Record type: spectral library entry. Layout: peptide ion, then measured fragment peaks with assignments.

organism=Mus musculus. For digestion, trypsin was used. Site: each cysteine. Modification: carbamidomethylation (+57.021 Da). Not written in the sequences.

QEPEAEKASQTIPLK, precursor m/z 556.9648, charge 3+
101.071;16.0(a1) 102.055;23.2(immonium E) 110.072;9.9 129.066;17.9 129.102;86.5(y1-H2O) 130.086;29.6(y1-NH3) 136.076;53.2 147.113;57.8(y1) 167.081;13.0 175.119;32.5
183.149;22.6 195.076;27.1 197.128;12.8 199.072;11.1 199.107;20.8 201.123;38.2 211.144;16.6 212.103;28.3 213.087;22.1 215.139;28.1
216.098;20.7 227.102;26.9 229.118;38.4 230.113;43.7(a2) 240.097;31.8(b2-H2O) 241.081;23.3(b2-NH3) 244.092;18.3 244.165;11.5 258.107;21.7(b2) 260.196;11.9(y2)
298.140;18.4(int. PEA) 357.249;100.0(y3) 386.204;12.3 388.186;10.9 401.285;10.8 404.211;10.0 427.182;17.3(int. EPEA) 468.268;15.3 471.264;42.3(y13+++) 490.262;15.4
525.279;10.3 550.962;14.9(precursor-H2O+++) 551.294;18.0(precursor-NH3+++) 569.315;38.1 593.346;17.6(y11++) 613.367;44.2 637.300;17.5 644.334;15.7 657.866;13.8(y12++) 666.273;13.1(b6-H2O)
668.381;9.9 706.392;40.6(y13++) 708.333;21.7 742.412;11.1 755.415;26.2 786.469;16.3(y7) 807.397;16.8 823.422;9.9 857.511;19.3(y8) 870.467;46.2
871.389;15.6 884.455;37.5 1009.492;10.3 1055.538;14.7
Match confidence: 0.99